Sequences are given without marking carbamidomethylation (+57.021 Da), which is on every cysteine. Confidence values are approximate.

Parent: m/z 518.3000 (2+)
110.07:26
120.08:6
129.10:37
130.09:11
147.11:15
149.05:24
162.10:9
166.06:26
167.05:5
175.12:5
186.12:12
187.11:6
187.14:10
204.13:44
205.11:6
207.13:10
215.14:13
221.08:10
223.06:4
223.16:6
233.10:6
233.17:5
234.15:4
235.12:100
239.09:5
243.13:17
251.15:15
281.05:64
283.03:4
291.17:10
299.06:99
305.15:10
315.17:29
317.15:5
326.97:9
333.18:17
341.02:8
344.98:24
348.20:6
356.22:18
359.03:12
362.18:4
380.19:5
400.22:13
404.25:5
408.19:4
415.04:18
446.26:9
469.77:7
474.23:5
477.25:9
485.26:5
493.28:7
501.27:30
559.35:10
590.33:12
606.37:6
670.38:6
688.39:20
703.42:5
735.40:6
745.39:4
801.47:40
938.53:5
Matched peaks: 110.07: imm. H; 129.10: y1-H2O; 130.09: y1-NH3; 147.11: y1; 186.12: y2-H2O; 187.11: y2-NH3; 204.13: y2; 207.13: a2; 235.12: b2; 315.17: y3-H2O; 333.18: y3; 348.20: b3; 356.22: internal LQ[Deamidated]L; 380.19: internal HLQ[Deamidated]; 446.26: y4; 469.77: y8^2; 477.25: b4; 485.26: internal Q[Deamidated]LIE; 493.28: internal HLQ[Deamidated]L; 559.35: y5; 590.33: b5; 670.38: y6-H2O; 688.39: y6; 801.47: y7; 938.53: y8
Possible sequences: {"PHLQ[Deamidated]LIEGK": "high"}
Modified residues: deamidation on Q4; Theoretical neutral mass: 1034.5760 Da; Mass error: +9.1 ppm; From protein: Band 4.1-like protein 2 (EPB41L2, O43491); Location: 603-611; Organism: Homo sapiens; Precursor neutral mass: 1034.585 Da; Residues the ladder does not order: none

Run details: Material from Homo sapiens was analysed. Fragmentation | HCD.